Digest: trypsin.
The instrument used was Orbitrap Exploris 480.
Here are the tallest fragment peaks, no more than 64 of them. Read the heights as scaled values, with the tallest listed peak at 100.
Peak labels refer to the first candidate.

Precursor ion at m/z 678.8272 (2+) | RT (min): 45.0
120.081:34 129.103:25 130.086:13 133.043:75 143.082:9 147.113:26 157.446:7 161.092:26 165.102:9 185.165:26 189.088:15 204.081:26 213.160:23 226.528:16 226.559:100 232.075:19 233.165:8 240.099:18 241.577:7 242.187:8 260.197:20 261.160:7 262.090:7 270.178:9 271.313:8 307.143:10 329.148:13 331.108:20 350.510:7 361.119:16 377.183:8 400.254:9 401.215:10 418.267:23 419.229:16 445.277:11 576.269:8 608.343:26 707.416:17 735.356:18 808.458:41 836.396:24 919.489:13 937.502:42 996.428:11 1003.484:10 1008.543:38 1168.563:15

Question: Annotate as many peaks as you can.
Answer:
147.113,y1
260.197,y2
445.277,y4
608.343,y5
707.416,y6
808.458,y7
937.502,y8
1008.543,y9
1168.563,y10
189.088,b2
129.103,y1-H2O
130.086,y1-NH3
242.187,y2-H2O
919.489,y8-H2O
576.269,y10-NH3²⁺
331.108,b3-H2O
161.092,a2
361.119,internal C[+57.0215]AE
377.183,internal VYN
133.043,immonium C(cam)

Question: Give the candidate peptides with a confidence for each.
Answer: STC[+57.0215]AETVYNAIK
Reliability: almost certain, 99%
Other contenders: none close

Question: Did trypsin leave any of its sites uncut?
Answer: None present.

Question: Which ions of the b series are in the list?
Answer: b2.